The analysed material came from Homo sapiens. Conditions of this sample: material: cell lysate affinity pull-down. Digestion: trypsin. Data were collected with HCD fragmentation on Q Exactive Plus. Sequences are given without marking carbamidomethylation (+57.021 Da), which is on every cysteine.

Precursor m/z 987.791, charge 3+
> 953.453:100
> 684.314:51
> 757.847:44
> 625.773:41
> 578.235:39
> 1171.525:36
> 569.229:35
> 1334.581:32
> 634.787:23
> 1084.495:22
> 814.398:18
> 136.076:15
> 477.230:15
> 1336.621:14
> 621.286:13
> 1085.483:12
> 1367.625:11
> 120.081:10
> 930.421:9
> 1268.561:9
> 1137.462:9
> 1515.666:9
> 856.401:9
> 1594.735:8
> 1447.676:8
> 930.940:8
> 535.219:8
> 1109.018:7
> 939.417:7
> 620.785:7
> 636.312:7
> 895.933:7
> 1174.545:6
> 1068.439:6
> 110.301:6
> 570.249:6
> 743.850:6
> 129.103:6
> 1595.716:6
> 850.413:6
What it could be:
* HSHEGDYLESIVFIYSMPGYTCSIR (90%)
Mods: only the fixed ones
Chemical formula: C132H193N33O41S2
Matched intensity: 81%
Bond coverage: 11 of 24
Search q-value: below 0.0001
From protein: Twinfilin-1 (TWF1, Q12792)
Protein positions: 243-267
Observed mass: 2960.351 Da
Identified fragments: y5 636.312 | y7 856.401 | y8 953.453 | y8(2+) 477.230 | y9 1084.495 | y10 1171.525 | y11 1334.581 | y12 1447.676 | y13 1594.735 | b9 1068.439 | b10(2+) 578.235 | b11 1268.561 | b11(2+) 634.787 | b12 1367.625 | b12(2+) 684.314 | b13(2+) 757.847 | b14(2+) 814.398 | b15(2+) 895.933 | b10-H2O 1137.462 | b10-H2O(2+) 569.229 | b11-H2O(2+) 625.773 | b16-H2O(2+) 930.421 | imm. F 120.081 | imm. Y 136.076